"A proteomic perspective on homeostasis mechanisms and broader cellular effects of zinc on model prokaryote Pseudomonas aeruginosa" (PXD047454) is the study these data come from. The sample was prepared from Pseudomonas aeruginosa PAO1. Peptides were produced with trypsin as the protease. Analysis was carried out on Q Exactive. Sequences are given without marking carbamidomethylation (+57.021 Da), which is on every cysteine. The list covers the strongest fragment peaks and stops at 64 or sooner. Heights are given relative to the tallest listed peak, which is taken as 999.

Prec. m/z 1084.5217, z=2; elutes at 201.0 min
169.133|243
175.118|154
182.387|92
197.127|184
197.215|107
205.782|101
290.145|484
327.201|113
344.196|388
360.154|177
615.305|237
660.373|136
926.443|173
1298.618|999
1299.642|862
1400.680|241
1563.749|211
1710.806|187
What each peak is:
| m/z | ion |
|---|---|
| 175.118 | y1 |
| 290.145 | y2 |
| 615.305 | y5 |
| 360.154 | b3 |
| 169.133 | internal-PV-CO |
| 197.127 | internal-PV |
| 344.196 | internal-FPV |
Likeliest peptide: DFPVFYTPYIYFPIDDR [fairly high, 90%]
Calculated monoisotopic mass: 2167.0302 Da; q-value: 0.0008; Species: Pseudomonas aeruginosa; Order not fixed by the main ion series: D1-P3, V4-F12, P13-D15